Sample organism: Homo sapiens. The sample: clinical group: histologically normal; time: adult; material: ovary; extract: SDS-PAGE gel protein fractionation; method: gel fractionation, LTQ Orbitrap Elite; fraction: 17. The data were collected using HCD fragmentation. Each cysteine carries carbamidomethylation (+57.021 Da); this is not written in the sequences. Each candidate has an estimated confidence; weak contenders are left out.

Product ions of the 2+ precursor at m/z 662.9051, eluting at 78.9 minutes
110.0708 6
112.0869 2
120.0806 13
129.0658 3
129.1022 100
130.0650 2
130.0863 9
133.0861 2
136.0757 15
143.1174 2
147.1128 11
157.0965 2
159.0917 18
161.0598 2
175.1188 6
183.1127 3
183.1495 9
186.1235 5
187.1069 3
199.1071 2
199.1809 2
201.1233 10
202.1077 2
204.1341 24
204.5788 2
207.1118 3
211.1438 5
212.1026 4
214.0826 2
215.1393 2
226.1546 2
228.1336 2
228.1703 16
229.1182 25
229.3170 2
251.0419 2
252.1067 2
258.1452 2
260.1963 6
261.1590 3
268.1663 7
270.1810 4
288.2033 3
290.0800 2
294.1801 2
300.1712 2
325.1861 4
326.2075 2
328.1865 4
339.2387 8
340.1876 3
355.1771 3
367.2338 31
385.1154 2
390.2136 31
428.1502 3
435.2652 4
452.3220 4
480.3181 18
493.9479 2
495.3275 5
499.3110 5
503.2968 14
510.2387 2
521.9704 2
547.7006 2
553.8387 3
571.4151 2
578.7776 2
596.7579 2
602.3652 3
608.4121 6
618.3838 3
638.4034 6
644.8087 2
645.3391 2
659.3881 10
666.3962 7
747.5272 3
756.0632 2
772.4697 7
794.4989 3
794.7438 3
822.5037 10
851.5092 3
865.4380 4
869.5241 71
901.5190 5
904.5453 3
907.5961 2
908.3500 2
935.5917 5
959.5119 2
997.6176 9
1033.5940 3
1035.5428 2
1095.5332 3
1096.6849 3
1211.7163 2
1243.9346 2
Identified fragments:
129.1022 y1-H2O
130.0863 y1-NH3
147.1128 y1
157.0965 internal GV
159.0917 immonium W
183.1495 internal PL-CO
186.1235 y2-H2O
187.1069 y2-NH3
201.1233 a2
204.1341 y2
211.1438 internal PL
226.1546 internal KP
228.1703 internal VK
229.1182 b2
268.1663 internal PLG
270.1810 internal LGV
300.1712 internal IW
328.1865 b3
339.2387 internal KPL
367.2338 internal PLGV
390.2136 y3
435.2652 y8++
480.3181 internal PLGVI
499.3110 y9++
503.2968 y4
602.3652 y5
659.3881 y6
666.3962 internal PLGVIW
772.4697 y7
822.5037 b8
869.5241 y8
907.5961 a9
935.5917 b9
997.6176 y9
1096.6849 y10
1211.7163 y11
Match: IDVKPLGVIWGK (confidence 0.99)
Modifications: none
Calculated mass: 1323.7915 Da
Mass error: +3.2 ppm
Intensity explained: 71%
Backbone bonds with an ion: 11 of 11
Protein match: Ubiquitin-like domain-containing CTD phosphatase 1 (UBLCP1, Q8WVY7)
Location: 227-238